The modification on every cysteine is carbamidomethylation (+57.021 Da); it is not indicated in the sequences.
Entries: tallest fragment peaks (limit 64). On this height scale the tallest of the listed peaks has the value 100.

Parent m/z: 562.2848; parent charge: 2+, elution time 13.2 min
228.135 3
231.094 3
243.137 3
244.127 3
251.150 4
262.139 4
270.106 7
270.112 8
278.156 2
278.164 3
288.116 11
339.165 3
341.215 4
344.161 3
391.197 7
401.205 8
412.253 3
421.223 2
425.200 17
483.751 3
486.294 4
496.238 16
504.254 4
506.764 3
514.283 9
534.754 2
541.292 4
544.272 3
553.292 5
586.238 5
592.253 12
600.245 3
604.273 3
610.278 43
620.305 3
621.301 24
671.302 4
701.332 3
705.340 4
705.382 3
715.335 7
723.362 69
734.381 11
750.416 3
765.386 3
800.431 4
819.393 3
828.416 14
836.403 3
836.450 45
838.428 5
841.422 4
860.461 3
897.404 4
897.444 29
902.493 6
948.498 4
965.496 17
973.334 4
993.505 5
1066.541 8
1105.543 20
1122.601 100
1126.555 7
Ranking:
- GTELINAYDK (99%)
PTMs: none
Chemical formula: C49H78N12O18
Calculated monoisotopic mass: 1122.5557 Da
Error: -0.6 ppm
Order not shown by the fragments: D9-K10
Labelled peaks: 262.139 -> y(2)+; 425.200 -> y(3)+; 496.238 -> y(4)+; 610.278 -> y(5)+; 723.362 -> y(6)+; 836.450 -> y(7)+; 965.496 -> y(8)+; 1066.541 -> y(9)+; 288.116 -> b(3)+; 401.205 -> b(4)+; 514.283 -> b(5)+; 244.127 -> y(2)-H2O+; 270.106 -> b(3)-H2O+; 486.294 -> a(5)+; 228.135 -> internal IN; 231.094 -> internal TE; 341.215 -> internal LIN; 412.253 -> internal LINA

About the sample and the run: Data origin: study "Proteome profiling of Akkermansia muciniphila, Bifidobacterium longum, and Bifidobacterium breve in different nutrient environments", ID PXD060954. The biological source of the sample is Akkermansia muciniphila ATCC BAA-835. Recorded for this sample: strain: ATCC BAA-835; treatment: monoculture; medium: BHI base medium; material: cell pellet; time: 24 h. Protease: trypsin. Acquisition instrument: timsTOF Pro.